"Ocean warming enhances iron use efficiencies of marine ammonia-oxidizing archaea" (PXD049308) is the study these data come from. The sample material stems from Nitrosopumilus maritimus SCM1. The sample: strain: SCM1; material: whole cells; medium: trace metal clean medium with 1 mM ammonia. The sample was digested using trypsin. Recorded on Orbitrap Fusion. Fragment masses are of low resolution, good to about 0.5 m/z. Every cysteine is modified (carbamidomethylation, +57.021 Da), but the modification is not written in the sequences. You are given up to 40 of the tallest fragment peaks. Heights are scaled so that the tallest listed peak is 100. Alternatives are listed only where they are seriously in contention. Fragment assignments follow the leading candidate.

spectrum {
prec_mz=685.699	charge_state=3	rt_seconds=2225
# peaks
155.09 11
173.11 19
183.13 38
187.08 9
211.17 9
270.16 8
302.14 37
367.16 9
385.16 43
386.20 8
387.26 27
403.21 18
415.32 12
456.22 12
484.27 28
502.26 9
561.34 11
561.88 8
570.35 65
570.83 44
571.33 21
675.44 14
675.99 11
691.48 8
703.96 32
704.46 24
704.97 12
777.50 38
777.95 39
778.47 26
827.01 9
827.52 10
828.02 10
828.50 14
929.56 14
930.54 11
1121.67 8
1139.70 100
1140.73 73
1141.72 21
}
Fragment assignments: 691.48 is y7+, 828.50 is y8+ +H, 929.56 is y9+ +T, 1139.70 is y11+ +PL, 570.35 is y11++, 675.44 is y13++ +PI, 703.96 is y14++ +G, 777.50 is y15++ +F, 827.01 is y16++ +V, 173.11 is b2+ +DG, 302.14 is b3+ +E, 403.21 is b4+ +T, 502.26 is b5+ +V, 1121.67 is y11-H2O+, 561.34 is y11-H2O++, 155.09 is b2-H2O+, 385.16 is b4-H2O+, 484.27 is b5-H2O+, 386.20 is b4-H2O+ M+1, 1140.73 is y11+ M+1
Potential peptides:
* DGETVFGPIPLTHTSLGSVK, 99%
PTMs: none | Chemical formula: C92H147N23O30 | Calculated monoisotopic mass: 2054.0684 Da | Share of listed intensity explained: 61% | From protein: Copper-binding protein (Nmar_1649, A9A1N0) | Protein positions: 73-92 | Measured neutral mass: 2054.075 Da | Stretches of unproven order: D1-G2, P8-I9, P10-L11, T14-K20